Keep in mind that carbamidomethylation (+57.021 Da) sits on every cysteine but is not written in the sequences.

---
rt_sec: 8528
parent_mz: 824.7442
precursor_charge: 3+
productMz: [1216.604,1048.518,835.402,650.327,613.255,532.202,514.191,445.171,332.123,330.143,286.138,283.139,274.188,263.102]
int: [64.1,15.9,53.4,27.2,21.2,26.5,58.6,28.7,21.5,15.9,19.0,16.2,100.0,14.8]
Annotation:
m/z 263.102: int FD
m/z 274.188: y2
m/z 283.139: int NPA
m/z 286.138: int VGE
m/z 330.143: b3
m/z 445.171: b4
m/z 514.191: b5-H2O
m/z 532.202: b5
m/z 613.255: b6-H2O
m/z 650.327: y6
m/z 835.402: y8
m/z 1048.518: y10
m/z 1216.604: y12
Rank 1: [Gln->pyro-Glu]-QAFDSVGEVLLNPANVNAGFGDVR - 0.90
Mods: cyclisation to pyroglutamate on the N-terminus
Chemical formula: C109H166N30O36
Monoisotopic mass: 2471.2081 Da
Matched intensity: 96%
Backbone bonds with an ion: 8 of 23
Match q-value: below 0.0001
Precursor neutral mass: 2471.211 Da
Order taken from the database: Q1-F3, V6-N12, P13-A14, N15-V16, N17-A18, G19-D22, V23-R24

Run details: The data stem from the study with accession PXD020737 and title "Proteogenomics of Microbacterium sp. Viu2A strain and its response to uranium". Material from Microbacterium sp. was analysed. Sample conditions: strain: Viu2A. The enzyme used for digestion was trypsin. The mass spectrometer used for acquisition was Q Exactive HF.